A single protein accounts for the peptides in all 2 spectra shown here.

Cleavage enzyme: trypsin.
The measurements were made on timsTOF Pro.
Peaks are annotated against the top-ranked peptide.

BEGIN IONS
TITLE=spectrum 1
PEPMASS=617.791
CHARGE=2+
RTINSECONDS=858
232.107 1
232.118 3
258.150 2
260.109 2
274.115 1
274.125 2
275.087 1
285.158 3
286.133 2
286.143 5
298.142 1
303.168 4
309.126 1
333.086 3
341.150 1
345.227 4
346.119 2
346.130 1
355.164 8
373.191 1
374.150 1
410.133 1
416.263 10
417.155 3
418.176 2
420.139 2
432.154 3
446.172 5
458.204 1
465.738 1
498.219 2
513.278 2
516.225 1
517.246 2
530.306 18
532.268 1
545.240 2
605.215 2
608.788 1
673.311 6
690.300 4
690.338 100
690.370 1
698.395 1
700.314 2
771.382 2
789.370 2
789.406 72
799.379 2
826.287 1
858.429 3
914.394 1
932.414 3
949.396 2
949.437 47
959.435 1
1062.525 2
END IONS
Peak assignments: {"y6": 690.338, "y7": 789.406, "y8": 949.437, "y5": 530.306, "y4": 416.263, "y6-NH3": 673.311, "b4": 446.172, "b3": 286.143, "y3": 345.227, "y8-NH3": 932.414, "internal-C(cam)NAA": 417.155, "a4": 418.176, "b5": 545.240, "internal-C(cam)V": 260.109, "y9": 1062.525, "y5-NH3": 513.278, "internal-LC(cam)": 274.125, "a5": 517.246, "internal-C(cam)NA": 346.119, "internal-C(cam)VC(cam)": 420.139, "prec-H2O²⁺": 608.788, "internal-LC(cam)V": 373.191, "internal-VC(cam)N": 374.150}
Candidates:
- GDLC(cam)VC(cam)NAAVR	0.99

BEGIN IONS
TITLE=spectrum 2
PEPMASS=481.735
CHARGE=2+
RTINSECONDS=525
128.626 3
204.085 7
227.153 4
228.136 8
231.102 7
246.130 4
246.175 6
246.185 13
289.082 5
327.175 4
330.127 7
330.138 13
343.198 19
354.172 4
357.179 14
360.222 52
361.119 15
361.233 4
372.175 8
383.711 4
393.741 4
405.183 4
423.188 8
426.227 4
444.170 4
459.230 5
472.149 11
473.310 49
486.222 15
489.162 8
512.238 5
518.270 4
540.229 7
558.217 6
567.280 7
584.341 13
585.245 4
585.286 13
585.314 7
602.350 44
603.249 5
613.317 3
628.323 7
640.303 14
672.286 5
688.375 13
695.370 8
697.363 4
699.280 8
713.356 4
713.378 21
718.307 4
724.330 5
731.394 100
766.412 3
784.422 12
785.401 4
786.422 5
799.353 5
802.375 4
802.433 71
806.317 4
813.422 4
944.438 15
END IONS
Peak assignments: {"y6": 731.394, "y7": 802.433, "y3": 360.222, "y4": 473.310, "y5": 602.350, "y6-H2O": 713.378, "y3-NH3": 343.198, "b3": 361.119, "internal-EELN": 486.222, "internal-ELN": 357.179, "y5-H2O": 584.341, "y2": 246.185, "y7-H2O": 784.422, "b4-H2O": 472.149, "internal-EEL": 372.175, "b6-H2O": 699.280, "internal-LN": 228.136, "b5": 603.249, "y7-NH3": 785.401, "b5-H2O": 585.245}
Candidates:
- C(cam)AEELNVK	0.99

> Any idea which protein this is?
Purine nucleoside phosphorylase, putative (PBANKA_1113000, A0A509ASB0).

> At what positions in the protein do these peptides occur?
GDLCVCNAAVR (103-113), CAEELNVK (141-148).

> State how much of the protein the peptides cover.
Coverage = 19/244 residues = 8%.